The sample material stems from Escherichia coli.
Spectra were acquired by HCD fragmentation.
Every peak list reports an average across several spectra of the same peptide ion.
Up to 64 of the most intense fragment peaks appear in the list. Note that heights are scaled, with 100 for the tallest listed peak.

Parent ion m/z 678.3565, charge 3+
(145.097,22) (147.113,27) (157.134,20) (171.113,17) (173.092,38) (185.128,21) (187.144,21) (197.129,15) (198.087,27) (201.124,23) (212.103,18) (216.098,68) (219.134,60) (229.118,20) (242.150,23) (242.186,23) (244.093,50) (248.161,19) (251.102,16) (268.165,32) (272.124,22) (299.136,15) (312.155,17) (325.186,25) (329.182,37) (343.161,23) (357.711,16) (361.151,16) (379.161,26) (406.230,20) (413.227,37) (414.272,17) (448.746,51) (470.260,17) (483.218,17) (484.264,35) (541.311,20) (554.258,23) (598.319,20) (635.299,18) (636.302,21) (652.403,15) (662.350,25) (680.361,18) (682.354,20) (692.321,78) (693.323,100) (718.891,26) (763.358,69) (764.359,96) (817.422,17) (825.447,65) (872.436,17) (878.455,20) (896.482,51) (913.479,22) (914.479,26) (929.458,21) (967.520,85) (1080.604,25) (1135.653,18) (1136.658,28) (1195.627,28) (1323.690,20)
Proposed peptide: ATLKPEGQAALDQLYSQLS, confident
Modified residues: none
Theoretical neutral mass: 2032.0477 Da
Bond coverage: 10 of 18
Order not fixed by the main ion series: A1-T2, L3-K4, P5-Q8, Y15-Q17, L18-S19
Fragment assignments: [(219.134, "y2"), (173.092, "b2"), (414.272, "b4"), (825.447, "b8"), (413.227, "b8++"), (896.482, "b9"), (448.746, "b9++"), (967.520, "b10"), (484.264, "b10++"), (1080.604, "b11"), (1195.627, "b12"), (598.319, "b12++"), (1323.690, "b13"), (662.350, "b13++"), (718.891, "b14++"), (201.124, "y2-H2O"), (329.182, "y3-H2O"), (268.165, "b3-H2O"), (680.361, "b7-NH3"), (145.097, "a2"), (157.134, "AL-CO internal"), (185.128, "AL internal"), (198.087, "SQ-H2O internal"), (216.098, "SQ internal"), (229.118, "LD internal"), (242.150, "QL internal"), (242.186, "LK internal"), (244.093, "DQ internal"), (251.102, "YS internal"), (361.151, "YSQ-H2O internal"), (379.161, "YSQ internal"), (470.260, "LDQL internal"), (483.218, "PEGQA internal"), (554.258, "PEGQAA internal")]